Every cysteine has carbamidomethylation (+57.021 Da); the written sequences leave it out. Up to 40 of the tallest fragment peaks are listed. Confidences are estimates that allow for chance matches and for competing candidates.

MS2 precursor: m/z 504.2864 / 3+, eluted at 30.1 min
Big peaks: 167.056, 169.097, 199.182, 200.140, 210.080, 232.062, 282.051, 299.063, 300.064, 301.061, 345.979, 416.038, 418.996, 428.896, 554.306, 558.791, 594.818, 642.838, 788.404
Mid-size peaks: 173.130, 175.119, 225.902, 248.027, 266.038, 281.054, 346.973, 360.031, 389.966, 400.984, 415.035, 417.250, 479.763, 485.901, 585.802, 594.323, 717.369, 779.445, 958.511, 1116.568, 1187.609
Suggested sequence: LIPAGTGLAYHLER - 0.99
Molecular formula: C69H111N19O19; Theoretical neutral mass: 1509.8304 Da; Precursor error: +4.6 ppm; Intensity explained: 37%; Backbone bonds with an ion: 9 of 13; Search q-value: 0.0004; Precursor neutral mass: 1509.837 Da; Residues whose order the peaks leave open: G5-T6, G7-L8, L12-E13
Annotated peaks:
y12+++	428.90
a2+	199.18
y10++	558.79
y6+	788.40
y4+	554.31
y12++	642.84
y8+	958.51
y5+	717.37
y10+	1116.57
y1+	175.12
y8++	479.76
y11++	594.32
y11+	1187.61
y3+	417.25
y11-NH3++	585.80

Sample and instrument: Protease for the digest: trypsin. Tandem mass spectra were obtained on Q Exactive HF by means of HCD fragmentation.